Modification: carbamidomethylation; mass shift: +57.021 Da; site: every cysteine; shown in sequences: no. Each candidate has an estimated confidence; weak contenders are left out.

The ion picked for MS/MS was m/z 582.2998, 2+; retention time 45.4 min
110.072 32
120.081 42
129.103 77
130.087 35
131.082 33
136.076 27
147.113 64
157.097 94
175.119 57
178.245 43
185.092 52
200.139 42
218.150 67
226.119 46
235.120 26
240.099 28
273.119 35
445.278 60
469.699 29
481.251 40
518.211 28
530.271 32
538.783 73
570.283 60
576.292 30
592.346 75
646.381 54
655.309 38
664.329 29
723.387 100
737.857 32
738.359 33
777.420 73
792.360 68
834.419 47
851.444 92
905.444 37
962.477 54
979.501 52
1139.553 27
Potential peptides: {"SPQQMFGAVAK": "99%"}
Elemental formula: C51H82N14O15S
Monoisotopic mass: 1162.5805 Da
Share of listed intensity explained: 56%
Bonds covered: 8 of 10
Peaks accounted for:
110.072 32 unknown
120.081 42 immonium F
129.103 77 y1-H2O
130.087 35 y1-NH3
131.082 33 unknown
136.076 27 unknown
147.113 64 y1
157.097 94 a2
175.119 57 unknown
178.245 43 unknown
185.092 52 b2
200.139 42 y2-H2O
218.150 67 y2
226.119 46 internal PQ
235.120 26 unknown
240.099 28 unknown
273.119 35 unknown
445.278 60 y5
469.699 29 unknown
481.251 40 unknown
518.211 28 unknown
530.271 32 y10-NH3 2+
538.783 73 y10 2+
570.283 60 unknown
576.292 30 unknown
592.346 75 y6
646.381 54 unknown
655.309 38 unknown
664.329 29 unknown
723.387 100 y7
737.857 32 unknown
738.359 33 unknown
777.420 73 unknown
792.360 68 unknown
834.419 47 y8-NH3
851.444 92 y8
905.444 37 unknown
962.477 54 y9-NH3
979.501 52 y9
1139.553 27 unknown

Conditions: Sample organism: Moorella thermoacetica ATCC 39073. The sample: strain: ATCC 39073. Proteins were cut into peptides with trypsin. Tandem mass spectra were obtained on Orbitrap Fusion Lumos by means of HCD fragmentation.